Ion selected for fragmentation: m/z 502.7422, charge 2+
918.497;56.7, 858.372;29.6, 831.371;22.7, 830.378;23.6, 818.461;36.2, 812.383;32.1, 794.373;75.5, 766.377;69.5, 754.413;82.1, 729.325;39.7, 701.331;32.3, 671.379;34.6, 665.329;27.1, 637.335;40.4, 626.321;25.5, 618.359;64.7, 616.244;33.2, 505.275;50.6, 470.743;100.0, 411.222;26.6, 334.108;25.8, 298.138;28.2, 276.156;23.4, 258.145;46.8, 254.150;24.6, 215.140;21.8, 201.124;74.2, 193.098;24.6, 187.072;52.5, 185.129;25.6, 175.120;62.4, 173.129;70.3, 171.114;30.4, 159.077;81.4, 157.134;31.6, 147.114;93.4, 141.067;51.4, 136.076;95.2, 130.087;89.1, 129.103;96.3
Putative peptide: GEM[+15.9949]FILEK, carrying a sodium ion in place of a proton (+21.982 Da) at an undetermined site
Confidence: 90%
Organism: Homo sapiens
Peaks accounted for: 147.114 y1 | 298.138 y2 | 411.222 y3 | 671.379 y5 | 187.072 b2 | 334.108 b3 | 858.372 b7 | 129.103 y1-H2O | 130.087 y1-NH3 | 754.413 y6-CH4SO | 794.373 b7-CH4SO | 159.077 a2 | 830.378 a7 | 470.743 precursor-CH4SO²⁺

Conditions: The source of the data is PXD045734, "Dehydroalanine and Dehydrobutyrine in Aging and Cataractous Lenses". Organism: Homo sapiens. Sample details: material: lens fiber cells; extract: urea-insoluble fraction. Proteins were cut into peptides with trypsin. Instrument: Q Exactive (fragmentation by HCD).